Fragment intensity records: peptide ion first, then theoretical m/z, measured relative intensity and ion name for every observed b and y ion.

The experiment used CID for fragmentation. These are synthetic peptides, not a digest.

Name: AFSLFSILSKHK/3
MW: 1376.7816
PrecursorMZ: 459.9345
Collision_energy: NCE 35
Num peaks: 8
219.113 130 b2
284.172 10 y2
306.145 20 b3
480.287 80 y8 2+
536.829 40 y9 2+
580.345 999 y10 2+
612.383 10 y5
653.880 50 y11 2+

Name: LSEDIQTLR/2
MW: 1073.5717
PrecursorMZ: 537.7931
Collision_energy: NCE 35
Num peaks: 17
175.119 82 y1
201.123 223 b2
288.203 141 y2
330.166 47 b3
389.251 529 y3
437.735 141 y7 2+
445.193 306 b4
481.251 141 y8 2+
517.309 776 y4
558.277 259 b5
630.393 341 y5
686.336 212 b6
745.420 576 y6
787.383 71 b7
874.463 999 y7
900.467 82 b8
961.495 306 y8

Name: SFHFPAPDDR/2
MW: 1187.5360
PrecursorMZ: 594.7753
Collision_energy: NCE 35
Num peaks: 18
175.119 20 y1
235.108 10 b2
290.146 140 y2
335.661 10 y6 2+
372.167 250 b3
409.196 20 y7 2+
477.725 380 y8 2+
502.226 50 y4
519.235 460 b4
551.259 40 y9 2+
573.263 50 y5
616.288 10 b5
670.315 999 y6
687.325 40 b6
817.384 290 y7
899.405 140 b8
954.443 40 y8
1014.432 30 b9

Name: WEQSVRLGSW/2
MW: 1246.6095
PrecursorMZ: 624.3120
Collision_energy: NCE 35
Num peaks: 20
205.097 130 y1
292.129 150 y2
316.129 430 b2
349.151 60 y3
444.188 280 b3
462.235 200 y4
466.751 80 y8 2+
478.751 10 b8 2+
522.267 130 b9 2+
531.220 100 b4
618.336 529 y5
630.288 20 b5
717.404 200 y6
786.389 400 b6
804.436 609 y7
899.473 190 b7
932.495 999 y8
956.495 160 b8
1043.527 200 b9
1061.537 100 y9

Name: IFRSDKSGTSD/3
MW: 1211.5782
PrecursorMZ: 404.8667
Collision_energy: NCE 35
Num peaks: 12
134.045 60 y1
221.077 40 y2
261.160 20 b2
310.164 10 b5 2+
355.154 30 y7 2+
374.211 20 b6 2+
417.261 20 b3
476.720 130 y9 2+
496.762 110 b9 2+
540.278 350 b10 2+
550.254 999 y10 2+
619.320 20 b5

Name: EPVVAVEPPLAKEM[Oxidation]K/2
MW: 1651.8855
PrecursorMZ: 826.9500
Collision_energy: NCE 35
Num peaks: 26
294.148 20 y2
326.171 10 b3
423.191 20 y3
425.239 30 b4
465.260 20 y8 2+
496.277 80 b5
551.286 40 y4
595.345 120 b6
614.834 50 y11 2+
622.323 40 y5
664.368 90 y12 2+
680.380 10 b13 2+
713.902 50 y13 2+
724.388 230 b7
753.897 10 b14 2+
762.429 160 y14 2+
832.460 10 y7
929.512 999 y8
1031.577 20 b10
1058.555 340 y9
1102.614 30 b11
1157.623 230 y10
1228.661 200 y11
1230.709 10 b12
1327.729 40 y12
1359.752 30 b13

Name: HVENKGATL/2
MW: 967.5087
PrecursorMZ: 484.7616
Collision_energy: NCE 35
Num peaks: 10
233.150 235 y2
237.135 764 b2
366.177 118 b3
368.690 235 b7 2+
419.214 529 b8 2+
603.346 235 y6
608.315 176 b5
732.389 999 y7
736.374 353 b7
831.457 705 y8